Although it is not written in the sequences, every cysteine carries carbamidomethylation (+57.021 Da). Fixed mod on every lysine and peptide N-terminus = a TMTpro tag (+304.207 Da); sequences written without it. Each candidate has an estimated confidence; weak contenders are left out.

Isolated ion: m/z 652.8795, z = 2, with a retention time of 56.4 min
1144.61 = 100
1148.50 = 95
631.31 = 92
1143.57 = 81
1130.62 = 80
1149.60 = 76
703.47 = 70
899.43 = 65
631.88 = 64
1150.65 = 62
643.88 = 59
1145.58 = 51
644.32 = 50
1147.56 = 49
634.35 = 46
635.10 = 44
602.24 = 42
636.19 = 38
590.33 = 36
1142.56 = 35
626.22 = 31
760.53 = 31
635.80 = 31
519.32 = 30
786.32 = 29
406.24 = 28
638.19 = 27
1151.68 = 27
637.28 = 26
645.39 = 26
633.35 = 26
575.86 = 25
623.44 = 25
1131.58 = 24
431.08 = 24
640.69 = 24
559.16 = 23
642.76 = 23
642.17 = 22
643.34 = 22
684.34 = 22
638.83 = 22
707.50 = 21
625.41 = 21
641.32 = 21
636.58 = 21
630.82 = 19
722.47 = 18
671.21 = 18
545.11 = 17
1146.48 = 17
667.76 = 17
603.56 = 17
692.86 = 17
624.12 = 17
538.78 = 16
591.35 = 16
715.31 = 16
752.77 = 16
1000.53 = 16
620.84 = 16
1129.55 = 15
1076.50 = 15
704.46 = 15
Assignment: TIALGPSADR
Match confidence: 0.99
Alternatives: none
Modifications: only the fixed ones
Calculated monoisotopic mass: 1303.7421 Da
Backbone bonds with an ion: 6 of 9
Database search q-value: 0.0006
Source protein: VWFA domain-containing protein (LOC715292, F6Q2F7)
Species: Macaca mulatta
Residues whose order the peaks leave open: P6-D9
Interpreted peaks: b1 at 406.24, b2 at 519.32, y5 at 545.11, b3 at 590.33, b3 isotope at 591.35, y6 at 602.24, precursor-H2O++ at 643.88, b4 at 703.47, b4 isotope at 704.46, y7 at 715.31, b5 at 760.53, y8 at 786.32, y9 at 899.43, b9 at 1130.62, b9 isotope at 1131.58

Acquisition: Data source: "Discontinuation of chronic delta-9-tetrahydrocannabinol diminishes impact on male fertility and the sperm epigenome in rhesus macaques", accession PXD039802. The sample was sourced from Macaca mulatta. Sample conditions: run type: fraction series; material: seminal fluid; mixed conditions: pre-THC, moderate THC, heavy THC and post-discontinuation samples plus pooled reference. Digestion: trypsin. The spectra were recorded on Orbitrap Fusion. Fragments were measured at unit resolution, so match them within 0.5 m/z.